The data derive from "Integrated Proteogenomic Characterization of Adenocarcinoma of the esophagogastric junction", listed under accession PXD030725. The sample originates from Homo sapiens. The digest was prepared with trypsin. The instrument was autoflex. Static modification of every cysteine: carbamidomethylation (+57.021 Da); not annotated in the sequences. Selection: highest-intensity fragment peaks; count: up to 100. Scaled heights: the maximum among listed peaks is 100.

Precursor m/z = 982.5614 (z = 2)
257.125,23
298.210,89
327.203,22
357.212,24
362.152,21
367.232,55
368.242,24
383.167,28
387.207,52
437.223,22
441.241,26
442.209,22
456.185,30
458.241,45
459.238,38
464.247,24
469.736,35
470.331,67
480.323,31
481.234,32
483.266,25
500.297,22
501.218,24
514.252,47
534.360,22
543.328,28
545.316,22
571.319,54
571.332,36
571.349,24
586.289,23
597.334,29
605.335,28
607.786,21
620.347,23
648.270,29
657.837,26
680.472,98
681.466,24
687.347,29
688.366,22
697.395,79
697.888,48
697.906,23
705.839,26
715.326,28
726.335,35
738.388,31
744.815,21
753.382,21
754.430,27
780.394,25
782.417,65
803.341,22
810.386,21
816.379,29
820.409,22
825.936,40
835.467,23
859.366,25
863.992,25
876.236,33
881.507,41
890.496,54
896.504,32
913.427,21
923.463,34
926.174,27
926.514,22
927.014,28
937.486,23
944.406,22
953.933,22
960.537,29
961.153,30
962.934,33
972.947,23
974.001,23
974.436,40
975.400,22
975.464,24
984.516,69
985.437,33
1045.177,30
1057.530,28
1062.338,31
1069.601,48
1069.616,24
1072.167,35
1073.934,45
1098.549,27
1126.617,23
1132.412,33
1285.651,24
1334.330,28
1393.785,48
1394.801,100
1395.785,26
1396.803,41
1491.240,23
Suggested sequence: IALCLPNICTQPIPLLK
Probability: 0.99
Theoretical neutral mass: 1963.0999 Da
Mass error: +4.3 ppm
Matched intensity: 23%
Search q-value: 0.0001
Source protein: Poly(ADP-ribose) glycohydrolase (PARG, Q86W56)
Residues: 600-616
Neutral mass: 1963.108 Da
Fragment assignments: y6 680.472; b3 298.210; y12^2 697.395; y4 470.331; b7 782.417; y15^2 890.496; int(LCL) 387.207; y12 1393.785; y9 1069.601; b4 458.241; b5 571.332; a5 543.328; a7 754.430; int(PIPLL) 534.360